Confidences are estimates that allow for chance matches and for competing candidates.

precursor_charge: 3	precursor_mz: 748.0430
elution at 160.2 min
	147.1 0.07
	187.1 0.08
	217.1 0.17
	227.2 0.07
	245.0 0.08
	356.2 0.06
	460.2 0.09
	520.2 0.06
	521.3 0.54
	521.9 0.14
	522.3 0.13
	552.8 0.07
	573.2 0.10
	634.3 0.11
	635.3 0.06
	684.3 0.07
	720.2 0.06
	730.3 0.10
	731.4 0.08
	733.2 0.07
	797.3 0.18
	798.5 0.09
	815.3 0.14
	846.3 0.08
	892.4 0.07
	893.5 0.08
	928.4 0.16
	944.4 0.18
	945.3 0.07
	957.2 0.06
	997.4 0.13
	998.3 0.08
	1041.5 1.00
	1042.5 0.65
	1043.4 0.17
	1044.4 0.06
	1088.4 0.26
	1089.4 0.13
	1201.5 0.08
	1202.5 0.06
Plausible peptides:
* ILEPC[Carbamidomethyl]SDLC[Carbamidomethyl]IPFYNVVFR - firm, 99%
Share of listed intensity explained: 65%
Source protein: Piwi-like protein 2 (Piwil2, Q8CDG1)
Species: Mus musculus
Observed mass: 2241.107 Da
Residues whose order the peaks leave open: P4-L8, V15-R18
What each peak is:
mz,ion
520.2,y4
634.3,y5
797.3,y6
944.4,y7
1041.5,y8
521.3,y8++
227.2,b2
356.2,b3
928.4,b8
1088.4,b9
1201.5,b10
815.3,b7 or y13++
798.5,y6 isotope
945.3,y7 isotope
1042.5,y8 isotope
1089.4,b9 isotope
1202.5,b10 isotope

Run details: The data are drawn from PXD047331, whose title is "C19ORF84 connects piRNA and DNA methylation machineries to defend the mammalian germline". Biological source: Mus musculus. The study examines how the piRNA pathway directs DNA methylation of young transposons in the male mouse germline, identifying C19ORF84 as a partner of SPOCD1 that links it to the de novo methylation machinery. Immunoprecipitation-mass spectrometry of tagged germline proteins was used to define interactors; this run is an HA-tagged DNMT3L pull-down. Proteins were cut into peptides with trypsin. Instrument and fragmentation method: Orbitrap Fusion Lumos, HCD. MS2 resolution: low (0.5 m/z tolerance).